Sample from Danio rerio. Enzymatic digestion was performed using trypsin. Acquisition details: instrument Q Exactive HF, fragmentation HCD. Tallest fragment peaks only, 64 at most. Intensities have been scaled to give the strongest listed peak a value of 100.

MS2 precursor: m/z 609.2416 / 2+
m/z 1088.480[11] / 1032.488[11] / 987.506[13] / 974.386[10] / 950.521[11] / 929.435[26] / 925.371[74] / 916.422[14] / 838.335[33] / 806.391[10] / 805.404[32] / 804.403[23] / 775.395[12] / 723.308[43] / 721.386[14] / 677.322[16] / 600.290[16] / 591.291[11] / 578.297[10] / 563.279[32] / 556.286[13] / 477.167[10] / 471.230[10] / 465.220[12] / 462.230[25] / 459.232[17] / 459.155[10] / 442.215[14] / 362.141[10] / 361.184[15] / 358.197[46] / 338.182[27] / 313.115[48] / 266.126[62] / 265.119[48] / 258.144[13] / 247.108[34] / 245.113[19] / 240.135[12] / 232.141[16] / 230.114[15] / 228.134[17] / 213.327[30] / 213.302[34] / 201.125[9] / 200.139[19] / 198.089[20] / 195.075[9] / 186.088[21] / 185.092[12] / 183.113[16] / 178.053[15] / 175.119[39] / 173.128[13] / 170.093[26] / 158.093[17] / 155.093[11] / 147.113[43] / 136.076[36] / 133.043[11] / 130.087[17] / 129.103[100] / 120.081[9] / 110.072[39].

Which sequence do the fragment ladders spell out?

Precursor (2+) at m/z 609.2416: neutral mass 1216.469 Da.

y series read C-terminus first; origin at water plus a proton (19.018):
y1 175.119: +156.101 = R
y2 232.141: +57.022 = G
y3 361.184: +129.043 = E
y4 462.230: +101.046 = T
y5 563.279: +101.049 = T
y6 723.308: +160.029 = C(+57.02)
y7 838.335: +115.027 = D
y8 925.371: +87.036 = S
From the last y ion up to MH+: 292.10 = a mass that would fit E + Y

These steps get as far as [292.10 Da]SDC(cam)TTEGR, leaving the gaps open.

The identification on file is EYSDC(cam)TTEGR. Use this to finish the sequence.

EY accounts for the 292.10 gap (calc. 292.106).
Total: 1216.467 Da calculated, 1216.469 Da from the precursor.

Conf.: 0.99
What each peak is: [(175.119, "y1"), (232.141, "y2"), (361.184, "y3"), (462.230, "y4"), (563.279, "y5"), (723.308, "y6"), (838.335, "y7"), (925.371, "y8"), (158.093, "y1-NH3"), (477.167, "b4-H2O"), (265.119, "a2"), (133.043, "immonium C(cam)"), (136.076, "immonium Y")]